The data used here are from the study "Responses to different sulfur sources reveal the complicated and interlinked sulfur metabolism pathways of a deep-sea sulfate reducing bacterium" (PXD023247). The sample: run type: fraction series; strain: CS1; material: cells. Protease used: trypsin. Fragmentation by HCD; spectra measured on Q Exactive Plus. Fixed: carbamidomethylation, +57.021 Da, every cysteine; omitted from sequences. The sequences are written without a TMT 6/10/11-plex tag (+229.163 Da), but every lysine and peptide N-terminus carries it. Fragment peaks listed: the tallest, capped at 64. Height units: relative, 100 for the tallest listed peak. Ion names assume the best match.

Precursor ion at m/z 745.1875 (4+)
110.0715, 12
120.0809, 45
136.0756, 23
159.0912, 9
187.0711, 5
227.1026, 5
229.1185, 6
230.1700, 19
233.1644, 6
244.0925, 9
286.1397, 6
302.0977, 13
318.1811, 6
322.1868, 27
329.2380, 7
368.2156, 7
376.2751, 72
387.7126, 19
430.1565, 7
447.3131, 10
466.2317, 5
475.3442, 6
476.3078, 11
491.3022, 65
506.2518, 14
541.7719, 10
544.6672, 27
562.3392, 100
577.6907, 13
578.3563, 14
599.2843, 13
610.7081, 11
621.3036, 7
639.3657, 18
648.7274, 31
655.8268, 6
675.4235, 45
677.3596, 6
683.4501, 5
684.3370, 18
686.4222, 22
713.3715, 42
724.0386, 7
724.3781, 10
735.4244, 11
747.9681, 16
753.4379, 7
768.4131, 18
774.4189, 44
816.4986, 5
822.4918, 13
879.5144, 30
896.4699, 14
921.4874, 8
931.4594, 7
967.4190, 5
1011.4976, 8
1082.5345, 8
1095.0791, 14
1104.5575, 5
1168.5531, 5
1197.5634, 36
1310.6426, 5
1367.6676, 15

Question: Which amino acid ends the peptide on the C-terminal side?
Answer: K = lysine.

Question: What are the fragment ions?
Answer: 110.0715 imm. H, 120.0809 imm. F, 230.1700 cleaved tag, 286.1397 internal AVD, 302.0977 internal GED, 376.2751 y1, 387.7126 y5++, 491.3022 y2, 544.6672 b11+++, 577.6907 b12+++, 610.7081 b13+++, 648.7274 b14+++, 677.3596 y4, 683.4501 b9++, 686.4222 b15+++, 747.9681 b10++, 774.4189 y5, 816.4986 b11++, 921.4874 y6

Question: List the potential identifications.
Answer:
1. IAVDGKPIIEHVVNLFPGEDK: 99%

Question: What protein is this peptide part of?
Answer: MobA-like NTP transferase domain-containing protein (E8L03_15685, A0ABX6NL05), residues 20 to 40; the same sequence is also encoded elsewhere (other genes: 1).

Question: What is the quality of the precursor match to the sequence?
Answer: The deviation from the calculated m/z of 745.1887 is -1.6 ppm.

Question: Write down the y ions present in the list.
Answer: y1, y2, y4, y5 and y6.

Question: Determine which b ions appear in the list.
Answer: b9, b10, b11, b12, b13, b14 and b15.